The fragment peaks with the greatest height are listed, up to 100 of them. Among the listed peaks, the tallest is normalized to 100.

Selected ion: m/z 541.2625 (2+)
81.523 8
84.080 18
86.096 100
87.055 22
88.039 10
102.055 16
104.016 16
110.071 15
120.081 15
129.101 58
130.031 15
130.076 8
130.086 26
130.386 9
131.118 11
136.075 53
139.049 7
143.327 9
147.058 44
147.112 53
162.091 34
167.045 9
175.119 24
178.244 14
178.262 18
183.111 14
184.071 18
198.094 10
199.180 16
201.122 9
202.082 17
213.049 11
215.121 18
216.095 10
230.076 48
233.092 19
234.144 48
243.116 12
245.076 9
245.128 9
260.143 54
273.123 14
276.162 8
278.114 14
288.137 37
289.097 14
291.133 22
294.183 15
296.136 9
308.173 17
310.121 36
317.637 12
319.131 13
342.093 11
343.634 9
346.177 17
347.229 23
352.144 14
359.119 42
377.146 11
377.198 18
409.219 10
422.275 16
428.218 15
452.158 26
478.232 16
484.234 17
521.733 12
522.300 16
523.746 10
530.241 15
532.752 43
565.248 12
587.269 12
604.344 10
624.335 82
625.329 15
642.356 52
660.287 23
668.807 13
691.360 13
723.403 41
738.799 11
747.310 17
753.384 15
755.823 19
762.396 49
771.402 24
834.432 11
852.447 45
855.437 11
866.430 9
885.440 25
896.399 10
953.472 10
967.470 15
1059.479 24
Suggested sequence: NDEVSDKFK
Chance of being right: 99%
Next best: none close
Precursor error: +1.6 ppm
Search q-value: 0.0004
Precursor neutral mass: 1080.510 Da
Residues the ladder does not order: S5-D6
Fragment matches: 147.112 -> y1+, 294.183 -> y2+, 422.275 -> y3+, 624.335 -> y5+, 723.403 -> y6+, 852.447 -> y7+, 967.470 -> y8+, 484.234 -> y8++, 230.076 -> b2+, 359.119 -> b3+, 129.101 -> y1-H2O+, 130.086 -> y1-NH3+, 834.432 -> y7-H2O+, 213.049 -> b2-NH3+, 342.093 -> b3-NH3+, 87.055 -> a1+, 202.082 -> a2+, 532.752 -> precursor-NH3++, 478.232 -> int(SDKF), 84.080 -> K-NH3 immonium, 88.039 -> D immonium, 102.055 -> E immonium, 120.081 -> F immonium

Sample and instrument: Sample details: organism: Saccharomyces cerevisiae. Protease used: trypsin. Peptide fragmentation: HCD.